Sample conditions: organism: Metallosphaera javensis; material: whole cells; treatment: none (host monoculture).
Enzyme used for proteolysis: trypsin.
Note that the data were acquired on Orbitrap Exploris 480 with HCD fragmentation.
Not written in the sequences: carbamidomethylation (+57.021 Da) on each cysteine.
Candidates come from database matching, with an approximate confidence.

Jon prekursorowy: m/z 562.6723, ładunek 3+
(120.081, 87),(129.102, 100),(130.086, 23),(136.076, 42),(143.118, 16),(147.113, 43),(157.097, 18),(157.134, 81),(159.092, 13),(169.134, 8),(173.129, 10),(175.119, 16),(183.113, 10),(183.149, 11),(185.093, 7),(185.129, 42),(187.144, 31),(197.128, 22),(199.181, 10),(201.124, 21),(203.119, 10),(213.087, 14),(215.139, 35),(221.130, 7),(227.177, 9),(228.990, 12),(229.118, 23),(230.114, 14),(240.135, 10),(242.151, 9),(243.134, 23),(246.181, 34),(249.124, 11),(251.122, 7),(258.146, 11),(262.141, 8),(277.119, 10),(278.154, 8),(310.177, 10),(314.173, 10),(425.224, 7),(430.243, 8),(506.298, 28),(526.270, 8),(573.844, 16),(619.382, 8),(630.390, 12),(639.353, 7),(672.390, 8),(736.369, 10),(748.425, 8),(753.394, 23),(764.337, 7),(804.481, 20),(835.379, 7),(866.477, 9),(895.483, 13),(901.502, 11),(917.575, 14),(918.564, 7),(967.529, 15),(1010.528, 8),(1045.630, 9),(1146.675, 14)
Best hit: ALELLTQISTK[+14.0157]IDVK
Certainty: 55%
Not ruled out: ALELLTQISTKID[+14.0157]VK 30%; anything else 15%
Ions assigned for the leading candidate: 129.10 = y_1-H2O, 157.13 = a_2, 147.11 = y_1, 185.13 = b_2, 246.18 = y_2, 130.09 = y_1-NH3, 804.48 = y_7, 573.84 = y_10^2+, 1146.68 = y_10, 917.58 = y_8, 630.39 = y_11^2+, 314.17 = b_3, 1045.63 = y_9